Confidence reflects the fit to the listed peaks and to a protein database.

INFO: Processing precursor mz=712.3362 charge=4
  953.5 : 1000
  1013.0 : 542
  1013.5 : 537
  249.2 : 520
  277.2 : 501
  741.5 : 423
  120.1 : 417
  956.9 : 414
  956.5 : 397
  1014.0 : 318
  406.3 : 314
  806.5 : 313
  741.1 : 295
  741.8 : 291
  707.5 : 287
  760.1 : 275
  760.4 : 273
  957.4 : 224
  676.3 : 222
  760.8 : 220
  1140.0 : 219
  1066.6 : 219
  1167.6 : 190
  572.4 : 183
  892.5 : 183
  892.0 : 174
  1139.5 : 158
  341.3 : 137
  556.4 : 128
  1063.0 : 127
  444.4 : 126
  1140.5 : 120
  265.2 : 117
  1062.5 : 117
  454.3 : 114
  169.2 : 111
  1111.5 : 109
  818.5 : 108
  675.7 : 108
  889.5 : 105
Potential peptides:
- FEEYGPVIEC(+57.02)DIVKDYAFVHMER	0.99
Modifications: carbamidomethylation on C10 | Chemical formula: C129H188N30O39S2 | Calculated monoisotopic mass: 2845.3091 Da | Precursor error: +2.3 ppm | Matched intensity: 44% | Bonds covered: 12 of 22 | Precursor neutral mass: 2845.316 Da | Order not shown by the fragments: F1-E2, C10-K14, D15-Y16, F18-V19, H20-R23
Annotation: 572.4 y4+, 818.5 y6+ +FV, 889.5 y7+ +A, 1167.6 y9+ +DY, 892.0 y14++, 956.5 y15++ +E, 1013.0 y16++ +I, 675.7 y16+++, 1062.5 y17++ +V, 1111.5 y18++ +P, 741.5 y18+++, 1140.0 y19++ +G, 760.4 y19+++, 277.2 b2+ +FE, 406.3 b3+ +E, 249.2 a2+, 120.1 F immonium

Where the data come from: Source organism: Homo sapiens. For digestion, trypsin was used. MS2 spectra: HCD, acquired on Orbitrap Fusion Lumos. Expect fragment mass errors of up to 0.5 m/z.